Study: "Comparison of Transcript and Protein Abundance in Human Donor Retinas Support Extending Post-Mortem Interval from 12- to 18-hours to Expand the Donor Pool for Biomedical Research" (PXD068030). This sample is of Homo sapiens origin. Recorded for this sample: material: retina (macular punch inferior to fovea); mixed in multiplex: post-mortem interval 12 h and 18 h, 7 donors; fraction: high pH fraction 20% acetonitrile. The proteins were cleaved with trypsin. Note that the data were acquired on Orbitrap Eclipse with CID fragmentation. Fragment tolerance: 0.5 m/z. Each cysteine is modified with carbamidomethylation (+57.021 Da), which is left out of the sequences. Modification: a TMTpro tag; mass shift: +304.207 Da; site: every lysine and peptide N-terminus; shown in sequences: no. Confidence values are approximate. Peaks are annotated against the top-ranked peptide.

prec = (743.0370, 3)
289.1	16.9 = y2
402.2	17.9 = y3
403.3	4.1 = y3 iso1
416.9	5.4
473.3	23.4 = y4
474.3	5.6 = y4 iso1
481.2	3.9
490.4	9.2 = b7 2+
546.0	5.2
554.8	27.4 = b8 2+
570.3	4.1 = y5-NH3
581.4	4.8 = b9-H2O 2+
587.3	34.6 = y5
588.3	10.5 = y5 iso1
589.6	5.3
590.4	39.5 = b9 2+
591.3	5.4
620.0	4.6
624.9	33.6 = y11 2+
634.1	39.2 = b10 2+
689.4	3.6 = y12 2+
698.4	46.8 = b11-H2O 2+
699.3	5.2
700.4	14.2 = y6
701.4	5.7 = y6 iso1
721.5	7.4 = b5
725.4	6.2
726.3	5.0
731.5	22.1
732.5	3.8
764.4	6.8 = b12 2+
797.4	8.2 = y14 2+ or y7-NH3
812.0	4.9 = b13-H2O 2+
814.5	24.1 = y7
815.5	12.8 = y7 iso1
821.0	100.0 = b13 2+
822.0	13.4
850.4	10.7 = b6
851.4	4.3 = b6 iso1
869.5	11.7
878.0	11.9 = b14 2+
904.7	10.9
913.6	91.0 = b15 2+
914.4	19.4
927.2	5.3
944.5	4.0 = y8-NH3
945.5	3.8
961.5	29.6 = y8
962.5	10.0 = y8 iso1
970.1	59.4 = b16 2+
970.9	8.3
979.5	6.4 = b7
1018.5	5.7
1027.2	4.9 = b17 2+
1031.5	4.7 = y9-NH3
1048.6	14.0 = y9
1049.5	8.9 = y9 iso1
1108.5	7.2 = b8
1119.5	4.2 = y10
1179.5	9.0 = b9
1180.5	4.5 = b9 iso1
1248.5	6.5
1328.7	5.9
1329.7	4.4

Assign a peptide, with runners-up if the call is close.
{"SGGQSEEEASFNLNAINR": "almost certain"}

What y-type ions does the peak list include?
y2, y3, y4, y5, y6, y7, y8, y9, y10, y11 and y12.

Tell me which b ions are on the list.
b5, b6, b7, b8, b9, b10, b12, b13, b14, b15, b16 and b17.